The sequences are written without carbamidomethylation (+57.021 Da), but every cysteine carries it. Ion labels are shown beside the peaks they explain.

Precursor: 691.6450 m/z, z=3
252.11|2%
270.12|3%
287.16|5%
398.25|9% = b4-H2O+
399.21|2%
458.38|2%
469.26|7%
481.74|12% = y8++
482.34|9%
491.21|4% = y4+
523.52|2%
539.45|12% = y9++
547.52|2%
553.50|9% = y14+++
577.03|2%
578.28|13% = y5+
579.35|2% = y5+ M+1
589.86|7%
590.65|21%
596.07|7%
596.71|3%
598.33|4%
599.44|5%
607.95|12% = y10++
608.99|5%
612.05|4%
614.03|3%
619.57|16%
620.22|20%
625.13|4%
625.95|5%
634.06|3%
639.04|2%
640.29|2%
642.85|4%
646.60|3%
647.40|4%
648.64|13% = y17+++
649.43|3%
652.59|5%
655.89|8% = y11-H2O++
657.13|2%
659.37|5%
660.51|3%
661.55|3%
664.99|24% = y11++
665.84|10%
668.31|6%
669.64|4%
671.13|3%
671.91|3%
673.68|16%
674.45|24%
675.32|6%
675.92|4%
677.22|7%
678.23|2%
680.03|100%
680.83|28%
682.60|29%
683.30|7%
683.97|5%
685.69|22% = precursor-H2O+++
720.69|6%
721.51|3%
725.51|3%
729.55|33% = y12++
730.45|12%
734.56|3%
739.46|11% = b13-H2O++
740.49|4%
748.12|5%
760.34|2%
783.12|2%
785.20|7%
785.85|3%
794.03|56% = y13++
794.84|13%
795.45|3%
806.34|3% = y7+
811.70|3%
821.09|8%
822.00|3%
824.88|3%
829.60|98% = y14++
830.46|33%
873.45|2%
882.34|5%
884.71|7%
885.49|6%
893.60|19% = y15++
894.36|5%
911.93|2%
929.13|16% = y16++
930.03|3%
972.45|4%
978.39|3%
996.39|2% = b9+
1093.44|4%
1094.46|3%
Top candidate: ESAQAEENHDREVSTQSR, 99%
Mods: none; Elemental formula: C80H129N29O36; Monoisotopic mass: 2071.9155 Da; Backbone bonds with an ion: 13 of 17; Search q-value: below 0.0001; Protein's organism: Magallana gigas; Measured neutral mass: 2071.913 Da; Residues whose order the peaks leave open: E12-V13, T15-R18

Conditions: Taxonomy: Magallana gigas. The peptides come from proteins digested with trypsin. Low-resolution MS/MS; allow 0.5 m/z on fragment masses.